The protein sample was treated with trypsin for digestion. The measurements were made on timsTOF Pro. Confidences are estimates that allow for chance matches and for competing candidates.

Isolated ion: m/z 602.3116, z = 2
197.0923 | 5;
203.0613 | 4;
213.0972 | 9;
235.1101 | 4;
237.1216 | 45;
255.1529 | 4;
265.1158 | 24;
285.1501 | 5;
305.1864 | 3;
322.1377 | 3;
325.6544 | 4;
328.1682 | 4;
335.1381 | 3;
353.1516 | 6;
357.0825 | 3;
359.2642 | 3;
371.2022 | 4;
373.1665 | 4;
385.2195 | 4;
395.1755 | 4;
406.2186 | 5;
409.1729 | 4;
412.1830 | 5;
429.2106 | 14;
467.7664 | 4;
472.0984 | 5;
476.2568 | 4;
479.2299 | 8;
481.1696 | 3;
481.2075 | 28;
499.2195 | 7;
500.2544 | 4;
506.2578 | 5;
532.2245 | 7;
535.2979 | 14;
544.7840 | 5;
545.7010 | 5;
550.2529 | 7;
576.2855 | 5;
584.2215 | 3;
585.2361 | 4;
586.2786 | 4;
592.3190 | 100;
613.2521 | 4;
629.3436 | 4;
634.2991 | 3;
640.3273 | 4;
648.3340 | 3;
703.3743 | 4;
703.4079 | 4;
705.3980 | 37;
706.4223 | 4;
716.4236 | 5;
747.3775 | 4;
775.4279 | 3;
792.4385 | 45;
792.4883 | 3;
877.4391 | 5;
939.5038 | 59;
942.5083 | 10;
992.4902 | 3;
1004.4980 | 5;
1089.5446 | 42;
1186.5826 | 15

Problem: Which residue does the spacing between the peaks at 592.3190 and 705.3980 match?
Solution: The difference is 113.0790, which corresponds to leucine or isoleucine (L/I), residue mass 113.0841.

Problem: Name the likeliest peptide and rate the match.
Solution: TYFSIGGGFVR
ID confidence: 0.99
Alternatives: nothing close

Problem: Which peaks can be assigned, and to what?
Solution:
y5 535.30
y6 +G 592.32
y7 +I 705.40
y8 +S 792.44
y9 +F 939.50
b2 +TY 265.12
b3 +F 412.18
b4 +S 499.22
b4-18 481.21
a2 237.12

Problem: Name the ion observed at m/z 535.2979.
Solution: At m/z 535.2979 the ion is y5, which denotes the last 5 residues (GGFVR), charge 1+.

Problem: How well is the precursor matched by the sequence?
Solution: With a calculated m/z of 602.3115, the error comes to +0.2 ppm.

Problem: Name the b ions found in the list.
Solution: b2, b3 and b4.

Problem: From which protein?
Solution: L-serine dehydratase (CCNA_03206, A0A0H3CB11), residues 144 to 154.